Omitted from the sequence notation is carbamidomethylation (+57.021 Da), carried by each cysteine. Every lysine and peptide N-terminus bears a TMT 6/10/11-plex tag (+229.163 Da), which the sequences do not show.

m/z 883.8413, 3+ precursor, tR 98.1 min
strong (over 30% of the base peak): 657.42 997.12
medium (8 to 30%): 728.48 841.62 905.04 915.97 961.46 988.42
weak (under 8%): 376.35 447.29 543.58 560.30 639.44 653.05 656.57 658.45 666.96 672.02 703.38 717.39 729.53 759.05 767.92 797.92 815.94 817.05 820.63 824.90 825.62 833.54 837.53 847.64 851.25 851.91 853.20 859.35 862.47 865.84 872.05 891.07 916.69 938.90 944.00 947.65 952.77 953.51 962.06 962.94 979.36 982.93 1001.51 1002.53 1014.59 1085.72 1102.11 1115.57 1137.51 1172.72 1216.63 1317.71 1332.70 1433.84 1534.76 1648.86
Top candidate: KIISNASCTTNCLAPLAK
Estimated confidence: high
Modifications: only the fixed ones; Chemical formula: C106[13C]12H204N27[15N]3O33S2; Calculated mass: 2648.4962 Da; Explained intensity: 79%; Bonds covered: 9 of 17; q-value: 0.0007; Neutral mass: 2648.502 Da; Peptide ends: one end was not made by the enzyme; Stretches of unproven order: K1-C8, P15-L16
Annotation:
* 997.12 = b14++
* 657.42 = y4
* 961.46 = b13++
* 728.48 = y5
* 905.04 = b12++
* 988.42 = b14-H2O++ or b14-NH3++
* 841.62 = y6
* 824.90 = b11++
* 658.45 = y4 13C
* 1102.11 = b16++
* 1001.51 = y7
* 1137.51 = b17++
* 767.92 = b10++
* 447.29 = y2
* 1115.57 = y8
* 729.53 = y5 13C
* 376.35 = y1
* 759.05 = b10-H2O++
* 717.39 = b9++
* 815.94 = b11-H2O++
* 1216.63 = y9
* 666.96 = b8++
* 1317.71 = y10
* 1433.84 = b9
* 1648.86 = b11
* 1002.53 = y7 13C

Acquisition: The sample was obtained from Homo sapiens. Conditions of this sample: run type: fraction series; strain: Jurkat; material: cells; health: T-cell acute lymphoblastic leukemia cell line; time: 4 hours; tmt channels: vehicle (DMSO) x3, ALV1 1 µM, ALV2 1 µM; fraction: 6. Cleaved with trypsin. How were the spectra acquired? On Orbitrap Fusion Lumos, using CID. Fragment m/z values are accurate only to about 0.5.